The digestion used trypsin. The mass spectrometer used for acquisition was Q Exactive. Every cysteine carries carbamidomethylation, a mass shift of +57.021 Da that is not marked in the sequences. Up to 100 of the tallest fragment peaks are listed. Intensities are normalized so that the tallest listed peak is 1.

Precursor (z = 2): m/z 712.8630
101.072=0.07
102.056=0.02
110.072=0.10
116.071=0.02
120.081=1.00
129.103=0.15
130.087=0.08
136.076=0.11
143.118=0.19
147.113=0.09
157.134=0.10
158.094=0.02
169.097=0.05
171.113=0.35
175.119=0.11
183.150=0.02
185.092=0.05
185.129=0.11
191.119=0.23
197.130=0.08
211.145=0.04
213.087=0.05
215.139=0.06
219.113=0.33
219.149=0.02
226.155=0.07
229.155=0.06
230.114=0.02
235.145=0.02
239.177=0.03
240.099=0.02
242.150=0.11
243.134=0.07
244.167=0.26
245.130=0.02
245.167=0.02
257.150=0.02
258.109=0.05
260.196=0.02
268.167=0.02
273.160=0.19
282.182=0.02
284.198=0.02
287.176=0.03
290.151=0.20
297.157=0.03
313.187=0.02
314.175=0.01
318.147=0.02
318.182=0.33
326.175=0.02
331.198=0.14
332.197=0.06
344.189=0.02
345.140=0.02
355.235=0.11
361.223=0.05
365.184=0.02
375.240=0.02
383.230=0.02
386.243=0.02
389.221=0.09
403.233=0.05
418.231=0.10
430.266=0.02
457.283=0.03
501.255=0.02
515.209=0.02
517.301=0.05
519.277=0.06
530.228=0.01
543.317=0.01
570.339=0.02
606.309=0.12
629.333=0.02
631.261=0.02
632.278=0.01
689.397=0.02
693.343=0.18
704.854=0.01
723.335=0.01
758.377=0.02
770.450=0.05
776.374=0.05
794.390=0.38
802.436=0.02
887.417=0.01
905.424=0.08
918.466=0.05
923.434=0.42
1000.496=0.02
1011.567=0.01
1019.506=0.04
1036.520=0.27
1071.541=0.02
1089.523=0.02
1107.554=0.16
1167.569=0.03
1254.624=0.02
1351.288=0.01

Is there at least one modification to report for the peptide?
No reportable modification.

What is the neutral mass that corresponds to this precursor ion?
It comes to 1423.711 Da, via (m/z − 1.00728) × 2.

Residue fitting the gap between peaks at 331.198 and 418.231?
Gap 87.033: serine (S), residue mass 87.032.

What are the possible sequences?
{"VAFALETSSTSSPK": 0.99}

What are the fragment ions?
y1 147.113 | y2 244.167 | y3 331.198 | y4 418.231 | y5 519.277 | y6 606.309 | y7 693.343 | y8 794.390 | y9 923.434 | y10 1036.520 | y11 1107.554 | y12 1254.624 | b2 171.113 | b3 318.182 | b4 389.221 | y1-H2O 129.103 | y1-NH3 130.087 | y2-H2O 226.155 | y3-H2O 313.187 | y3-NH3 314.175 | y8-H2O 776.374 | y9-H2O 905.424 | a2 143.118 | a4 361.223 | int AL-CO 157.134 | int SP 185.092 | int AL 185.129 | int AF-CO 191.119 | int LE-CO 215.139 | int AF 219.113 | int LE 243.134 | int AFA 290.151 | int FAL 332.197 | int AFAL 403.233 | Imm-E 102.056 | Imm-F 120.081